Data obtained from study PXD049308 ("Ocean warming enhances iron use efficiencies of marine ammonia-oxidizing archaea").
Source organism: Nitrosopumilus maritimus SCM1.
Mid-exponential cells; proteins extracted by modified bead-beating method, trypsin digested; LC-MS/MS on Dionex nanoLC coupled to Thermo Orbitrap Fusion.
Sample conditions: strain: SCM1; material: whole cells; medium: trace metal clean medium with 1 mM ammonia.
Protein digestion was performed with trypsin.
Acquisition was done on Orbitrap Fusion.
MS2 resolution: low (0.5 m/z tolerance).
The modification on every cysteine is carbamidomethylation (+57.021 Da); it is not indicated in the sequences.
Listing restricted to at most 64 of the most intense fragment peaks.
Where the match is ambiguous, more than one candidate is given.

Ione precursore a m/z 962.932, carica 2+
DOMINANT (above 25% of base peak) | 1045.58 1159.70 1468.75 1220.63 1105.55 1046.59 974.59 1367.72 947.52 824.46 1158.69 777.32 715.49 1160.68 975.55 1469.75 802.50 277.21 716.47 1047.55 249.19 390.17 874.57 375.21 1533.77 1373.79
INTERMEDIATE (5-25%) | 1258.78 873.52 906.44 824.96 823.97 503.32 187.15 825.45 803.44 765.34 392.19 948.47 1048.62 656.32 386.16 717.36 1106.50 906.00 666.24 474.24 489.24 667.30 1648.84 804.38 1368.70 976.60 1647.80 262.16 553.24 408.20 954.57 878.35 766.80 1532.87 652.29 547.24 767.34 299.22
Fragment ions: 547.24 -> y4; 777.32 -> y6 +TE; 947.52 -> y8 +GL; 1105.55 -> y10 +GT; 553.24 -> y10++; 1220.63 -> y11 +D; 1367.72 -> y12 +F; 1468.75 -> y13 +T; 386.16 -> b4; 873.52 -> y7-NH3; 802.50 -> b8-H2O; 187.15 -> a2; 948.47 -> y8 isotope; 1106.50 -> y10 isotope; 1368.70 -> y12 isotope; 1469.75 -> y13 isotope
Top candidate: DVNGATFDGTGLTEQDER
Estimated probability: 99%
Modified residues: none | Calculated monoisotopic mass: 1923.8446 Da | Matched intensity: 31% | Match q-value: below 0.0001 | Protein: 4Fe-4S ferredoxin iron-sulfur binding domain protein (Nmar_0239, A9A307)